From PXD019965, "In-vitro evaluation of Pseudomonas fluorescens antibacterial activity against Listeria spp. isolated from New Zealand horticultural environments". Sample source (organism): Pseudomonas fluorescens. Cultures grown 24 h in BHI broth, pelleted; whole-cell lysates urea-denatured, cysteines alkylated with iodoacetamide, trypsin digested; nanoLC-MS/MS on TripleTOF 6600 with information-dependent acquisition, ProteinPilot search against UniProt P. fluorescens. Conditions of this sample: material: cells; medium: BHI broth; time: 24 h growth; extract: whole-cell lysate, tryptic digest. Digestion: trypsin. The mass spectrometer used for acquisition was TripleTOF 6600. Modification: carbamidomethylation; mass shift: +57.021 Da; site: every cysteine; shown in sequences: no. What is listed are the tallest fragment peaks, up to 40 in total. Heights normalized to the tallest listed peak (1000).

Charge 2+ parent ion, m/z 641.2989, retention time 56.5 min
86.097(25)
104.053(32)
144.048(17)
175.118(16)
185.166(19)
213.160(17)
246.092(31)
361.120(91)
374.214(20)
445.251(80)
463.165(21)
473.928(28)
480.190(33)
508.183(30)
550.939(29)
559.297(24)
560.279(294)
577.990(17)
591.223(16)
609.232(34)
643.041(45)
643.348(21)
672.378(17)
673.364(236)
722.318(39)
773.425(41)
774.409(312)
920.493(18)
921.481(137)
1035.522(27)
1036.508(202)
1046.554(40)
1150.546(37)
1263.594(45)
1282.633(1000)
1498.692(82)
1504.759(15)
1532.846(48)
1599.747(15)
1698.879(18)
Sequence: MNDFTLNAEAR
Confidence in the match: 0.99
Modifications: none; Theoretical neutral mass: 1280.5819 Da; Precursor error: +1.0 ppm; Intensity explained: 48%; Bonds covered: 7 of 10; Protein match: Large ribosomal subunit protein bL25 (rplY, A0A345V2F9); Residues: 1-11; Organism: Pseudomonas fluorescens; Stretches of unproven order: N7-A10
Ion assignments: imm L/I at 86.097, imm M at 104.053, y1 at 175.118, b2 at 246.092, b3 at 361.120, a4 at 480.190, b4 at 508.183, y5 at 560.279, b5-H2O at 591.223, b5 at 609.232, y6 at 673.364, b6 at 722.318, y7 at 774.409, y8 at 921.481, y9 at 1036.508, y10 at 1150.546